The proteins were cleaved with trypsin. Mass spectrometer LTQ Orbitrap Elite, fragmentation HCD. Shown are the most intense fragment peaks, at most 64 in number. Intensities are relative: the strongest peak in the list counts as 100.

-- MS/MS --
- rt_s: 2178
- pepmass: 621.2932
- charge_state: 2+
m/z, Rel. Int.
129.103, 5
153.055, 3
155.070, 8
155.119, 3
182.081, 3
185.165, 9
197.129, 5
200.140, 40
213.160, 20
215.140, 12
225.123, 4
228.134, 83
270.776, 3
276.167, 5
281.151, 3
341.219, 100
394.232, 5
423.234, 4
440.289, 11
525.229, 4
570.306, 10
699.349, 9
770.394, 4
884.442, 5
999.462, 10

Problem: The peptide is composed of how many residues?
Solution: Its length is 10 residues.

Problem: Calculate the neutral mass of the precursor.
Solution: 1240.572 Da, where the mass equals 2 times (m/z − 1.00728).

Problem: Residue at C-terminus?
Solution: Arginine [R].

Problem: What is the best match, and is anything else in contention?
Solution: ELDNAQ[+0.9840]FFTR, 0.99

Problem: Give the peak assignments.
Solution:
215.14 → a2
225.12 → b2-H2O
276.17 → y2
423.23 → y3
525.23 → b5-H2O
570.31 → y4
699.35 → y5
770.39 → y6
884.44 → y7
999.46 → y8

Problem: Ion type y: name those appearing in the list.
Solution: y2, y3, y4, y5, y6, y7 and y8.

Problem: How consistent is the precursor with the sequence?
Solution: Calc. m/z 621.2935, error -0.5 ppm.

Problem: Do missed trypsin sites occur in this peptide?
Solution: No missed cleavages.